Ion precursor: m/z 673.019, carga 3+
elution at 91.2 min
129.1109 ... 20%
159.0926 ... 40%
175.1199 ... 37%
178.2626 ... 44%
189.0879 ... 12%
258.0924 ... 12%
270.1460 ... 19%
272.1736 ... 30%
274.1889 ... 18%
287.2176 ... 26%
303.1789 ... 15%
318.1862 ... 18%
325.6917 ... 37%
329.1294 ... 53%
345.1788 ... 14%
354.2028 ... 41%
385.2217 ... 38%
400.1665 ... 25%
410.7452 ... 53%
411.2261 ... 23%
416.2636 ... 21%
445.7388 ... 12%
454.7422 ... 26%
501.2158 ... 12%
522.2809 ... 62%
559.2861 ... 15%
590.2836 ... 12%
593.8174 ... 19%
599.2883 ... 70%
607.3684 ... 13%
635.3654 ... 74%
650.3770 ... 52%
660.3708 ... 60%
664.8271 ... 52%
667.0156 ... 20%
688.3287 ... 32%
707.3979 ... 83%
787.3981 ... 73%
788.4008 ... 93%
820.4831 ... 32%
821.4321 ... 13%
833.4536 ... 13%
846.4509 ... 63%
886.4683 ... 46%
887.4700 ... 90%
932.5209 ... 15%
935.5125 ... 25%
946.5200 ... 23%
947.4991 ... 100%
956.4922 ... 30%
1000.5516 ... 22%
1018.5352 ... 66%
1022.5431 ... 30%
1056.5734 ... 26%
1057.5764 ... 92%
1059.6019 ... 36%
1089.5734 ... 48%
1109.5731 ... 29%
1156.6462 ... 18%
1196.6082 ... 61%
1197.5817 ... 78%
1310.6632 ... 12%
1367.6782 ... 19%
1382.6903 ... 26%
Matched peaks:
- y(1)+, 175.1199
- y(2)+, 303.1789
- y(3)+, 416.2636
- y(5)+, 650.3770
- y(5)++, 325.6917
- y(6)+, 707.3979
- y(6)++, 354.2028
- y(7)+, 820.4831
- y(7)++, 410.7452
- y(8)+, 935.5125
- y(9)+, 1022.5431
- y(10)+, 1109.5731
- y(11)+, 1196.6082
- y(12)+, 1382.6903
- b(3)+, 385.2217
- b(4)+, 522.2809
- b(5)+, 635.3654
- b(5)++, 318.1862
- b(6)++, 411.2261
- b(7)++, 454.7422
- b(10)+, 1197.5817
- b(10)++, 599.2883
- b(11)+, 1310.6632
- b(12)+, 1367.6782
- b(7)-H2O++, 445.7388
- b(10)-H2O++, 590.2836
- a(5)+, 607.3684
- p-H2O+++, 667.0156
- Imm-W, 159.0926
ID: RLDHIWSSSDLGPHLQR (prob. 0.99)
PTMs: none
Theoretical neutral mass: 2016.0290 Da
Bonds covered: 13 of 16
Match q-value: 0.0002
Species: Rhizobium etli
Probable co-eluting peptide: TSVGLVVETGEPR [z=2] - b(2)+ 189.0879, y(2)+ 272.1736, b(4)+ 345.1788, y(5)+ 559.2861, y(6)+ 688.3287, y(7)+ 787.3981, y(8)+ 886.4683, y(10)+ 1056.5734

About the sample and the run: Organism(s): Rhizobium etli CFN 42. The sample: strain: CFN42; material: bacteroids from root nodules; setting: symbiosis with Phaseolus vulgaris; time: 18 days post-inoculation. The peptides come from proteins digested with trypsin. Note that the data were acquired on LTQ with HCD fragmentation.